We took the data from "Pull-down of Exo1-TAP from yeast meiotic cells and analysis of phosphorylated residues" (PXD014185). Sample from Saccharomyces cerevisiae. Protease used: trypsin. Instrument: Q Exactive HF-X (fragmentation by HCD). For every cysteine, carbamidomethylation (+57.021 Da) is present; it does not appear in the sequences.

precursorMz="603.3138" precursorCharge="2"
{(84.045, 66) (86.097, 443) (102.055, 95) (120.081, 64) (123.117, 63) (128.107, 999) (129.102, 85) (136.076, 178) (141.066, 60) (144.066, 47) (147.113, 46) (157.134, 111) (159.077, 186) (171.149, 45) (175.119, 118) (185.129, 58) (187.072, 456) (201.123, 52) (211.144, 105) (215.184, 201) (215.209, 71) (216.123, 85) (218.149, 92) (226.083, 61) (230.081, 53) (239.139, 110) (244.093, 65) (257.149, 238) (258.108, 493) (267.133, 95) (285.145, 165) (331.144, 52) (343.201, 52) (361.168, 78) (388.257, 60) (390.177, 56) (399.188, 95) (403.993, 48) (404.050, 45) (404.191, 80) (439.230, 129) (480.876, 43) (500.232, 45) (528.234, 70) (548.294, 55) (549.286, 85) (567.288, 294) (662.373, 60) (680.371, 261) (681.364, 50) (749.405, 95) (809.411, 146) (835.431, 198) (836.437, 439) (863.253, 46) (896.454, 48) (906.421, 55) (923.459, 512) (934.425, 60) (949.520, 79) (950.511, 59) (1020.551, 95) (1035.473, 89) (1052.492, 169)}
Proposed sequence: GEALSSLCGIAK 99%
Modifications: only the fixed ones
Molecular formula: C50H88N14O18S
Monoisotopic mass: 1204.6122 Da
Precursor mass error: +0.7 ppm
Matched intensity: 27%
Backbone bonds with an ion: 7 of 11
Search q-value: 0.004
Taxon: Saccharomyces cerevisiae
Peak labels:
- 84.05: Imm-E-H2O
- 86.10: Imm-L/I
- 102.06: Imm-E
- 129.10: y1-H2O
- 147.11: y1
- 159.08: a2
- 187.07: b2
- 201.12: y2-NH3
- 218.15: y2
- 258.11: b3
- 331.14: int LCG
- 388.26: y4
- 548.29: y5
- 835.43: y8